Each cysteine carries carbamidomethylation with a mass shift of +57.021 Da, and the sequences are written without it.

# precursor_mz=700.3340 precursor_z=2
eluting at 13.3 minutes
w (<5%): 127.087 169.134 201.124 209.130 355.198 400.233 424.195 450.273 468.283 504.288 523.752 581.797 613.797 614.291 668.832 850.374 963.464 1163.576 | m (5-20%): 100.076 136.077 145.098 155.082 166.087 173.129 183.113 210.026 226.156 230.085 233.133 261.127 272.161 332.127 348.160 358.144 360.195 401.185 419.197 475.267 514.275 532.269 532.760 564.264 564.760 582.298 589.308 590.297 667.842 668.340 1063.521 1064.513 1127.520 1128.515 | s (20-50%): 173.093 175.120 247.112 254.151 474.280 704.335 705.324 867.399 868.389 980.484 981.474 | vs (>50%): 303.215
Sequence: ATVM(ox)LYDDGN(deam)KR [secure]
Modified residues: oxidation on M4 and deamidation on N10 | Mass error: +6.1 ppm | Explained intensity: 69% | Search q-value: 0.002 | Organism: Homo sapiens | Residues the ladder does not order: A1-T2, G9-N10
What each peak is: 136.077 = immonium Y, 145.098 = a2, 155.082 = b2-H2O, 173.093 = b2, 173.129 = int. TV-CO, 175.120 = y1, 183.113 = int. TV-H2O, 201.124 = int. TV, 233.133 = int. M(ox)L-CO, 247.112 = int. VM(ox), 254.151 = b3-H2O, 261.127 = int. M(ox)L, 272.161 = b3, 303.215 = y2, 348.160 = int. TVM(ox), 355.198 = b4-CH4SO, 360.195 = int. VM(ox)L, 400.233 = y3-H2O, 401.185 = b4-H2O, 419.197 = b4, 424.195 = int. M(ox)LY, 468.283 = b5-CH4SO, 475.267 = y4, 514.275 = b5-H2O, 532.760 = y9-CH4SO^2, 564.760 = y9^2, 590.297 = y5, 614.291 = y10^2, 668.340 = parent-CH4SO^2, 705.324 = y6, 850.374 = y7-H2O, 868.389 = y7, 963.464 = y8-H2O, 981.474 = y8, 1064.513 = y9-CH4SO, 1128.515 = y9, 1163.576 = y10-CH4SO

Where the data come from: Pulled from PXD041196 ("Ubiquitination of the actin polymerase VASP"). The sample under study is from Homo sapiens. Recorded for this sample: strain: HEK293; material: immunoprecipitated Myc-VASP gel band; genotype: overexpression of Myc-tagged human VASP; treatment: MG-132; dose: 10 µM; time: 1 h; extract: Myc immunoprecipitation. Digestion of the proteins employed trypsin. Acquisition: HCD on Q Exactive HF.